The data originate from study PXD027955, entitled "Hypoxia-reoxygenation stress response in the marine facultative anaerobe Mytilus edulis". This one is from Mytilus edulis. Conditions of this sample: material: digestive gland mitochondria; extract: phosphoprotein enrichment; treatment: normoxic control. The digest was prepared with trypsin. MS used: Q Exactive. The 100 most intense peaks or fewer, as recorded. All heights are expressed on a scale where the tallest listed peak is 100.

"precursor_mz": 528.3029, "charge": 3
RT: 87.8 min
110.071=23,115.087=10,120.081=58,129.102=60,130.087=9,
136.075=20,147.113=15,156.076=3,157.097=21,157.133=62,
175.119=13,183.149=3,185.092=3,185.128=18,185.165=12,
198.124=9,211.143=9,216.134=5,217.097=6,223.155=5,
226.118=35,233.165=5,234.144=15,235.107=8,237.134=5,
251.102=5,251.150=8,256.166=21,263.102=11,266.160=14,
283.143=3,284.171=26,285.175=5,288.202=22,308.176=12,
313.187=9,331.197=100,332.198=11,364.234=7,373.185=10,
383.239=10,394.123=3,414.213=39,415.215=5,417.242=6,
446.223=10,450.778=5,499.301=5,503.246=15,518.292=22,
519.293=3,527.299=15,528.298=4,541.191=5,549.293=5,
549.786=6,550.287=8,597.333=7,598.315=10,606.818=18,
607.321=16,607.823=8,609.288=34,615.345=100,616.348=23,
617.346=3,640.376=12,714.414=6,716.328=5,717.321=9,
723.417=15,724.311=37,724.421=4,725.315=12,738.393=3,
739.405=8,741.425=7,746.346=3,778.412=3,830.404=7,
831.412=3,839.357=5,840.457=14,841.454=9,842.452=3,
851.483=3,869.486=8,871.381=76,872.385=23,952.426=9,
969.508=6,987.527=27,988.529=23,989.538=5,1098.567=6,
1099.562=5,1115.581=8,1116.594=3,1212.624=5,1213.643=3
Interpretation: YLHILTQVPTELR, 99%
Monoisotopic mass: 1581.8879 Da
Intensity explained: 26%
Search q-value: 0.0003
Source protein: Fibrinogen C-terminal domain-containing protein (MEDL_9847, A0A8S3QI58)
Taxon: Mytilus edulis
Order taken from the database: Y1-H3
Peak annotations:
ion	m/z
y1	175.119
y2	288.202
y3	417.242
y4	518.292
y5	615.345
y5²⁺	308.176
y6	714.414
b3	414.213
b5	640.376
b6	741.425
b7	869.486
y5-H2O	597.333
y5-NH3	598.315
b6-H2O	723.417
b7-H2O	851.483
precursor³⁺	528.298
int LHI	364.234
imm H	110.071
imm Y	136.075
b3 isotope	415.215
y4 isotope	519.293
y5 isotope	616.348
y5 2nd isotope	617.346
b6-H2O isotope	724.421